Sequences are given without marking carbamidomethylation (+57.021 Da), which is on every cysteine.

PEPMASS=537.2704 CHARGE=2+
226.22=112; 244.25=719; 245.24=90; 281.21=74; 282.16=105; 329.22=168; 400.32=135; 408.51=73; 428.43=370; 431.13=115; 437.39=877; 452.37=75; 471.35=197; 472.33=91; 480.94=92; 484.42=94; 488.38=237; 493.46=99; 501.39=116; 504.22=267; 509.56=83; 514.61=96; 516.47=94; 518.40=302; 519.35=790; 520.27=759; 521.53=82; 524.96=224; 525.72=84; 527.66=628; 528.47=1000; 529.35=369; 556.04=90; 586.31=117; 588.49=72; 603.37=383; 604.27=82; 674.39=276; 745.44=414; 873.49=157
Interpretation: SIQAADGGQAR [near certain]
Mods: none
Chemical formula: C42H72N16O17
Calculated mass: 1072.5261 Da
Bonds covered: 5 of 10
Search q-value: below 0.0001
Labelled peaks:
parent-18^2+: 528.47
y9^2+: 437.39
y8: 745.44
y6: 603.37
y7: 674.39
y5: 488.38
b5: 471.35
b3: 329.22
y9: 873.49
b4: 400.32
b6: 586.31
y6 isotope: 604.27

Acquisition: The biological material was derived from Magallana gigas. Sample details: material: gill mitochondria; extract: phosphoprotein-enriched mitochondrial proteins. Enzyme used for proteolysis: trypsin. MS2 resolution: low (0.5 m/z tolerance).